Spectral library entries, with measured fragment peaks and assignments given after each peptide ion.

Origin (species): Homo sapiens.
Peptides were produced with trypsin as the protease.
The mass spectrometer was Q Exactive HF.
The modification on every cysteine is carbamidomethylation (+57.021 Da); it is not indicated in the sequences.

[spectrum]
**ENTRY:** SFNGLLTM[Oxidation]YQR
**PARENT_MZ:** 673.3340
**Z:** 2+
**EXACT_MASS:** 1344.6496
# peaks
110.072; 56
120.081; 71 Imm-F
129.103; 88
130.087; 28
131.081; 14
136.076; 94 Imm-Y
143.118; 13
145.061; 15
147.113; 52
157.134; 87
159.077; 36
169.098; 14
172.073; 17
173.129; 27
175.120; 56 y1
183.149; 25
185.129; 47
186.088; 15
187.145; 35
197.129; 13
199.181; 38
201.124; 47
207.114; 100 a2
213.087; 15
215.140; 26
227.176; 28
235.109; 24 b2
242.116; 39
243.136; 16
257.163; 13
258.147; 21
260.090; 25
260.126; 27
275.175; 19
285.159; 15 int. NGL
355.210; 13
388.257; 15
474.239; 15
588.349; 13
644.338; 20
650.329; 33 y5-CH4SO
664.313; 17
664.840; 13
703.367; 24
714.325; 32 y5
718.403; 16
745.396; 22
763.412; 51 y6-CH4SO
816.449; 14
827.408; 40 y6
832.450; 17
859.484; 15
876.487; 16
903.479; 61
906.463; 29
933.520; 26 y8-CH4SO
955.548; 15
956.536; 35
974.520; 50
997.520; 16 y8
1015.510; 17
1032.533; 20
1047.557; 24 y9-CH4SO
1161.568; 15
P(correct): 99%